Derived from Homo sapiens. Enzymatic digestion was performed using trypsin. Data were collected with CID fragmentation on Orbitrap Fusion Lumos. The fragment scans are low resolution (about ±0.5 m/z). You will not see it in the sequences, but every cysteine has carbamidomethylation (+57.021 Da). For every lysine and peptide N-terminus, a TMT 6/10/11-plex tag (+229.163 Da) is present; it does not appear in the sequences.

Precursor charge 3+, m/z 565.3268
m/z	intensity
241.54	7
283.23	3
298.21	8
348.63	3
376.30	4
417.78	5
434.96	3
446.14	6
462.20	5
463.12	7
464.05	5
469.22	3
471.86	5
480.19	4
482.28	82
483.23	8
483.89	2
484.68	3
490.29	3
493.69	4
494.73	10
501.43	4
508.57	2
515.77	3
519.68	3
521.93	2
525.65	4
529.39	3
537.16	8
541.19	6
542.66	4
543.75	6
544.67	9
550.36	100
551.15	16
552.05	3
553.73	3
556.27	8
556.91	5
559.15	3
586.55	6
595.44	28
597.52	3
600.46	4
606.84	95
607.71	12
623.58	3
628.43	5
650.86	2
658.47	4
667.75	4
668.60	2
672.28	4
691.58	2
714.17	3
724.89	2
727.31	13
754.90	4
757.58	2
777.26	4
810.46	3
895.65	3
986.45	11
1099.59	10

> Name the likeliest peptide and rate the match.
EAVVEGDGILPPLR
Match probability: 99%
Lower-ranked matches: none in contention

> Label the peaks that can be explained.
482.28 y4, 595.44 y5 +L, 469.22 y9^2+, 529.39 b3 +EAV, 628.43 b4 +V, 986.45 b8, 1099.59 b9 +I, 550.36 b9^2+, 606.84 b10^2+ +L, 483.23 y4 iso1

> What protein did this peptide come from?
Zinc finger CCCH-type with G patch domain-containing protein (ZGPAT, Q8N5A5), residues 257 to 270.